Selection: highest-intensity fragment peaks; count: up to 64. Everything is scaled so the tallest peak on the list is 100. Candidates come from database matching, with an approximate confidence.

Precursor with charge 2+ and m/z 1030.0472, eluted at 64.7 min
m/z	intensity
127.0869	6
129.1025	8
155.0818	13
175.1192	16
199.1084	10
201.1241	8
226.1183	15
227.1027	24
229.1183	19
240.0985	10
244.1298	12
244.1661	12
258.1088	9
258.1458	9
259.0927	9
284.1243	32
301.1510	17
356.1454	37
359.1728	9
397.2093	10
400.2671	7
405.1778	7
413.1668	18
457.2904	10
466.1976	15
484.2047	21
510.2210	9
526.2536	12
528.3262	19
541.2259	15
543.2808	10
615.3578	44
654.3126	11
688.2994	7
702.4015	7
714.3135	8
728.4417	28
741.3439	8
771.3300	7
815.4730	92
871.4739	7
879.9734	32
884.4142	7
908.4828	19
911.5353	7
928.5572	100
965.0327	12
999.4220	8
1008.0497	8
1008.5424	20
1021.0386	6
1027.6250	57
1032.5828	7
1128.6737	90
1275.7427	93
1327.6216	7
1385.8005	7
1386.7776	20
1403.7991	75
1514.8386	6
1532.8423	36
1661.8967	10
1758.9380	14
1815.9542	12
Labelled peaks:
- y9, 928.5572
- y12, 1275.7427
- y8, 815.4730
- y11, 1128.6737
- y13, 1403.7991
- y10, 1027.6250
- y6, 615.3578
- internal PEE, 356.1454
- y14, 1532.8423
- y16^2, 879.9734
- internal GPE, 284.1243
- y7, 728.4417
- internal PE, 227.1027
- internal PEEQ, 484.2047
- y13-17, 1386.7776
- y5, 528.3262
- internal GPEE, 413.1668
- b3, 301.1510
- b2-18, 226.1183
- y16, 1758.9380
- internal GP, 155.0818
- y18^2, 965.0327
- b2, 244.1298
- y2, 244.1661
- internal LGPE, 397.2093
- internal PE-28, 199.1084
- y15, 1661.8967
- internal EQ-18, 240.0985
- y4, 457.2904
- internal EE, 259.0927
- internal EQ, 258.1088
- internal TV, 201.1241
- y1-18, 129.1025
- y9-17, 911.5353
- internal EQF, 405.1778
- y13-18, 1385.8005
- y3, 400.2671
- y13^2, 702.4015
- y14-18, 1514.8386
- internal GP-28, 127.0869
- precursor-18^2, 1021.0386
Plausible peptides:
#1 [Carbamyl]-SLGPEEQFTVLSLSAGRPK - almost certain, 99%
Modified residues: carbamylation on the N-terminus
Precursor mass error: +2.6 ppm
Share of listed intensity explained: 81%
Cleavages seen: 17 of 18
Source protein: Major vault protein (MVP, Q14764)
Taxon: Homo sapiens
Precursor neutral mass: 2058.080 Da
Order taken from the database: P18-K19

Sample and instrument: Taxon: Homo sapiens. Conditions of this sample: clinical group: histologically normal; time: adult; material: CD4+ T cells; extract: basic reversed-phase peptide fractionation; method: basic reversed-phase fractionation, LTQ Orbitrap Elite; fraction: 17. Ions fragmented via HCD.